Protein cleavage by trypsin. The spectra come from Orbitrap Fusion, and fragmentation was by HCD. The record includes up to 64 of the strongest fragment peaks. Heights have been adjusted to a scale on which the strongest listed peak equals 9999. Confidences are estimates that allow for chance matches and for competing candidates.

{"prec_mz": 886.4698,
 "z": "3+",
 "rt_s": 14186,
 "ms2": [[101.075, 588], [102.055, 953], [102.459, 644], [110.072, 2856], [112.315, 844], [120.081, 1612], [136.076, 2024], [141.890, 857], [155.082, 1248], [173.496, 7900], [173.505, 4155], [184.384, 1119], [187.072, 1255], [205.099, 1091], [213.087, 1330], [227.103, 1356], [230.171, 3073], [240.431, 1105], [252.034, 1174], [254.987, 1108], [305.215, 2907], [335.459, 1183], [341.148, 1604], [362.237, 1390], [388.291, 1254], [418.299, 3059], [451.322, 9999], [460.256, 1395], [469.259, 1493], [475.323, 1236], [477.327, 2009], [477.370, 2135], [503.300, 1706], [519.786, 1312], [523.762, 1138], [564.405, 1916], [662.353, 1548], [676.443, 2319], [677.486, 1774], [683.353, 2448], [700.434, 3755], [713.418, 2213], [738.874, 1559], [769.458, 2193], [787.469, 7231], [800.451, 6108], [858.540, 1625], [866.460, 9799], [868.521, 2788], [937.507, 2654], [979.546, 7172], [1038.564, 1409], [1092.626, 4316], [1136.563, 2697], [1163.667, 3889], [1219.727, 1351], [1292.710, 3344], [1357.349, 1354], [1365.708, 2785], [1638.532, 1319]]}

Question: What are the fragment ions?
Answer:
m/z 451.322: y1 +K(tmtpro)
m/z 713.418: y3 +FD
m/z 800.451: y4 +S
m/z 937.507: y5 +H
m/z 469.259: y5^2
m/z 1038.564: y6 +T
m/z 519.786: y6^2
m/z 1365.708: y9 +PET
m/z 683.353: y9^2
m/z 418.299: b1 +(tmtpro)-L
m/z 475.323: b2 +G
m/z 866.460: b5 +FED
m/z 979.546: b6 +L
m/z 1092.626: b7 +I
m/z 1163.667: b8 +A
m/z 1292.710: b9 +E
m/z 460.256: y5-H2O^2
m/z 738.874: y10-H2O^2
m/z 205.099: int GF
m/z 227.103: int EP
m/z 102.055: Imm-E
m/z 110.072: Imm-H
m/z 120.081: Imm-F
m/z 305.215: whole tag

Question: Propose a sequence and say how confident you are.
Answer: (tmtpro)-LGFEDLIAEPETTHSFDK(tmtpro)
Match confidence: 99%

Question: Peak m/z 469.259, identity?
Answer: The peak at m/z 469.259 is y5^2: the last 5 residues (HSFDK), charge 2+.